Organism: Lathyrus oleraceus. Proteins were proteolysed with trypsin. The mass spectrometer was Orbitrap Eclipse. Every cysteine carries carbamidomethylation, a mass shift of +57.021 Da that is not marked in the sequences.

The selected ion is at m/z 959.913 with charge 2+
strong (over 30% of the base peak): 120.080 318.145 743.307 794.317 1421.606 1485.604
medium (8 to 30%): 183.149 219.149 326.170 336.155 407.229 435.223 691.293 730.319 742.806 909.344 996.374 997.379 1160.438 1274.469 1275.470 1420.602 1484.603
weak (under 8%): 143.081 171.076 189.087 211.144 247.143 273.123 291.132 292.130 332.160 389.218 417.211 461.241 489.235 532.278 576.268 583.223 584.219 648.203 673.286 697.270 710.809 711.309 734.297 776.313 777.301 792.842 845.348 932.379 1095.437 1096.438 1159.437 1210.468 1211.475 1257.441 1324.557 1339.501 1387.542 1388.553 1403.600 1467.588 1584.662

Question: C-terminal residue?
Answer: K = lysine.

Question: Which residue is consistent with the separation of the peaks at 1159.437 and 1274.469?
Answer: Between the peaks lies a gap of 115.032, matching aspartate (D), for which the residue mass is 115.027.

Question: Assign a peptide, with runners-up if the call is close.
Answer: STFVPIDYSDPNCM[Oxidation]EK - confident, 99%

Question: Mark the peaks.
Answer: y4 583.223; y5 +N 697.270; y6 +P 794.317; y7 +D 909.344; y8 +S 996.374; y9 +Y 1159.437; y10 +D 1274.469; y11 +I 1387.542; y12 +P 1484.603; y12^2 742.806; b2 +ST 189.087; b3 +F 336.155; b4 +V 435.223; b5 +P 532.278; y6-CH4SO 730.319; y6-H2O 776.313; y7-CH4SO 845.348; y8-CH4SO 932.379; y9-CH4SO 1095.437; y10-CH4SO 1210.468; y10-NH3 1257.441; y12-CH4SO 1420.602; y12-NH3 1467.588; y12-CH4SO^2 710.809; y12-NH3^2 734.297; b2-H2O 171.076; b3-H2O 318.145; b4-H2O 417.211; a4 407.229; PI-CO internal 183.149; PI internal 211.144; FV-CO internal 219.149; FV internal 247.143; PID internal 326.170; PIDY internal 489.235; PIDYS internal 576.268; PIDYSD internal 691.293; F immonium 120.080; y8 13C 997.379; y9-CH4SO 13C 1096.438; y9 13C 1160.438; y10-CH4SO 13C 1211.475